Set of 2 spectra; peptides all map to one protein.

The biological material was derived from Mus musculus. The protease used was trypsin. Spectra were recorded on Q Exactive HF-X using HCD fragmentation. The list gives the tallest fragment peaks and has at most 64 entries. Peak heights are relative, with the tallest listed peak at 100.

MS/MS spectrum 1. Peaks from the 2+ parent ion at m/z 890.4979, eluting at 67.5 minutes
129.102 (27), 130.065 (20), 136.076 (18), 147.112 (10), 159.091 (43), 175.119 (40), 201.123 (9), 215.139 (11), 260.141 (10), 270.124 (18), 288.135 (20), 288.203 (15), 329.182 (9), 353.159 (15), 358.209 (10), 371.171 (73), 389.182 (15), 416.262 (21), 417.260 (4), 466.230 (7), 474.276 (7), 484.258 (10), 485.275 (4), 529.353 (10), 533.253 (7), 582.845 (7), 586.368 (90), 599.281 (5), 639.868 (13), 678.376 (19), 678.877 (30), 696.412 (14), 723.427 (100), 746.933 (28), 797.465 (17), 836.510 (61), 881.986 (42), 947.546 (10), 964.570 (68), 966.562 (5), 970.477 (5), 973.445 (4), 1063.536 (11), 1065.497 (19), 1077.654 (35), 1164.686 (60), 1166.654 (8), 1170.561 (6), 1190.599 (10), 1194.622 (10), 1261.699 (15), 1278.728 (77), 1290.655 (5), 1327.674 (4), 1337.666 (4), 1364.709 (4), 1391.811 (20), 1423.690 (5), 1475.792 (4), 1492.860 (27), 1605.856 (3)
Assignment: WTTLNSLQLHGLQLR
Certainty: 99%
Interpreted peaks:
- y1 +R, 175.119
- y2 +L, 288.203
- y3 +Q, 416.262
- y5 +GL, 586.368
- y6 +H, 723.427
- y7 +L, 836.510
- y8 +Q, 964.570
- y9 +L, 1077.654
- y10 +S, 1164.686
- y10^2+, 582.845
- y11 +N, 1278.728
- y11^2+, 639.868
- y12 +L, 1391.811
- y12^2+, 696.412
- y13 +T, 1492.860
- y13^2+, 746.933
- y14^2+ +T, 797.465
- b2 +WT, 288.135
- b3 +T, 389.182
- b10, 1194.622
- y8-17, 947.546
- y8-17^2+, 474.276
- y11-17, 1261.699
- b2-18, 270.124
- b3-18, 371.171
- b4-18, 484.258
- b5-17, 599.281
- a2, 260.141
- p-17^2+, 881.986
- int. SL, 201.123
- int. TL, 215.139
- int. TLN, 329.182
- immonium W, 159.091

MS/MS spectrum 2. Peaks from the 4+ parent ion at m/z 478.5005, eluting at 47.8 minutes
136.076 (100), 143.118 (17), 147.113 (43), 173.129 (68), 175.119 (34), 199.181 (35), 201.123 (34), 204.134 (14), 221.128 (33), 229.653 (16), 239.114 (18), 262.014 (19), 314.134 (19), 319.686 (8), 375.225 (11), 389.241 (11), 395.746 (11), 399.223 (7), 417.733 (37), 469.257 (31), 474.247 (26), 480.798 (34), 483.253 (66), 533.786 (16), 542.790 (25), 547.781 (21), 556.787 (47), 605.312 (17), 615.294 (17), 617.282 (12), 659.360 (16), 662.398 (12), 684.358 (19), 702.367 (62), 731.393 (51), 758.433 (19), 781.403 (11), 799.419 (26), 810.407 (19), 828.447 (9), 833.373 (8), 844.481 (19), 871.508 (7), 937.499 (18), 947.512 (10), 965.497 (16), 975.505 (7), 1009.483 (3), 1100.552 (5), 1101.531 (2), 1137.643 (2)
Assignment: HTQIRPTMFPPTDLEK
Certainty: 99%
Interpreted peaks:
- y1 +K, 147.113
- y3 +LE, 389.241
- y5 +TD, 605.312
- y6 +P, 702.367
- y7 +P, 799.419
- b2 +HT, 239.114
- b7^2+, 417.733
- b8 +M, 965.497
- b8^2+, 483.253
- b9^2+ +F, 556.787
- y6-18, 684.358
- y7-18, 781.403
- b9-18^2+, 547.781
- a8, 937.499
- p-17^4+, 474.247
- int. PTD, 314.134

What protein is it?
RNA cytosine C(5)-methyltransferase NSUN2 (Nsun2, Q1HFZ0).

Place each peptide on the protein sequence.
WTTLNSLQLHGLQLR (287-301), HTQIRPTMFPPTDLEK (385-400).

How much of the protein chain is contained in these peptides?
Of the 757 residues in the protein, the peptides cover 31, or 4%.